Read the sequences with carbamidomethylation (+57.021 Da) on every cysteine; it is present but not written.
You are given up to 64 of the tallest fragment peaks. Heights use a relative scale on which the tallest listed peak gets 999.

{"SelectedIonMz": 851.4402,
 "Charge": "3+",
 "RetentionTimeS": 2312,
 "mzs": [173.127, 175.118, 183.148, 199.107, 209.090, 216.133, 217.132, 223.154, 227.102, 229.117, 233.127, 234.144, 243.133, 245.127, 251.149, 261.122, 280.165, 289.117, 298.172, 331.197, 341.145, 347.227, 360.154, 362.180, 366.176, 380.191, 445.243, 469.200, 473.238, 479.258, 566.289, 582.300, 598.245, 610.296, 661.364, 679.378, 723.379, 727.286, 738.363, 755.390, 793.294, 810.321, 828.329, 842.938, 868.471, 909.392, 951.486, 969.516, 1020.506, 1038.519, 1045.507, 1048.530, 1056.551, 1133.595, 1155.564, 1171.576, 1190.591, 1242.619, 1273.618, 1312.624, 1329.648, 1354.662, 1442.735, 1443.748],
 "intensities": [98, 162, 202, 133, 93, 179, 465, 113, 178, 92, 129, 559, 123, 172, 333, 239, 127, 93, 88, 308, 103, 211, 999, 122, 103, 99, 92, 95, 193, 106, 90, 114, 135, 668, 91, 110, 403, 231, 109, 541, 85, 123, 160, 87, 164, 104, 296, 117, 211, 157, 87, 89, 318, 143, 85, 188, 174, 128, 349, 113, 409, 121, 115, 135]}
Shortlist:
* (+26)-AFDIHLEVSLKPENQEETVISK (prob. 40%)
Measured neutral mass: 2551.299 Da
Identified fragments: {"y2": 234.144, "y3": 347.227, "y11": 1273.618, "b2": 245.127, "b3": 360.154, "b4": 473.238, "b5": 610.296, "b6": 723.379, "b8": 951.486, "b9": 1038.519, "y2-18": 216.133, "b9-18": 1020.506, "b10-18": 1133.595, "b18-17(2+)": 1045.507, "a2": 217.132, "a4": 445.243, "a5": 582.300, "int(PE-28)": 199.107, "int(PE-18)": 209.090, "int(IH-28)": 223.154, "int(PE)": 227.102, "int(DI)": 229.117, "int(LE)": 243.133, "int(IH)": 251.149, "int(PEN)": 341.145, "int(HLE-18)": 362.180, "int(DIH)": 366.176, "int(HLE)": 380.191, "int(PENQ)": 469.200, "int(DIHL)": 479.258, "int(PENQE)": 598.245, "int(PENQEE)": 727.286}

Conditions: The biological source of the sample is Flavobacterium johnsoniae UW101. Experimental condition: strain: UW101; material: soluble fraction; extract: SDS-PAGE gel bands, trypsin digest. Enzyme: trypsin. Mass spectrometer used: Orbitrap Fusion Lumos.